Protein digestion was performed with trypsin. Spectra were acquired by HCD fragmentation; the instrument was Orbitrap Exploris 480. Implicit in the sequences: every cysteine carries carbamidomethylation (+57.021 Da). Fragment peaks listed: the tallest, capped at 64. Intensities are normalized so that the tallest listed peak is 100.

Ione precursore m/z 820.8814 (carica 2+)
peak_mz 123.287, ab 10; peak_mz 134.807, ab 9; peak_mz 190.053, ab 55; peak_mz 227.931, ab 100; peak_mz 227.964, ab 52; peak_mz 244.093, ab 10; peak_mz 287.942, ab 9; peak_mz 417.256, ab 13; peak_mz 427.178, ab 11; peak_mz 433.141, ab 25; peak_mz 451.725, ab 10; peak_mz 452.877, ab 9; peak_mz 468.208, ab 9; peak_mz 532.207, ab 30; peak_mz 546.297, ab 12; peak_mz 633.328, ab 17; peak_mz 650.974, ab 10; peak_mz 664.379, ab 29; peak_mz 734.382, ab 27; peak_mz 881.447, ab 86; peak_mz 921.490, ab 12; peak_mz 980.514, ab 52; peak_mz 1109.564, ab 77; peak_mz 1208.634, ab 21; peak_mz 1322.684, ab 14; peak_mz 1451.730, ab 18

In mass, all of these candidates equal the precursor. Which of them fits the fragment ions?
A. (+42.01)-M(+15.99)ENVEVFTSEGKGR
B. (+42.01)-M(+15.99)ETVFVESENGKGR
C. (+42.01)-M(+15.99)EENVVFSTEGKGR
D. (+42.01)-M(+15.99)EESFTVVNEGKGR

A, which is (+42.01)-M(+15.99)ENVEVFTSEGKGR. Count the b and y ions that match: 13 for A, 4 for B, 8 for C and 5 for D.

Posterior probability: 99%
Fragment annotation: 417.26 y4+, 546.30 y5+ +E, 633.33 y6+ +S, 734.38 y7+ +T, 881.45 y8+ +F, 980.51 y9+ +V, 1109.56 y10+ +E, 1208.63 y11+ +V, 1322.68 y12+ +N, 1451.73 y13+ +E, 190.05 b1+ +(+42.01)-M(+15.99), 433.14 b3+ +EN, 532.21 b4+ +V, 468.21 b4-CH4SO+, 244.09 EN internal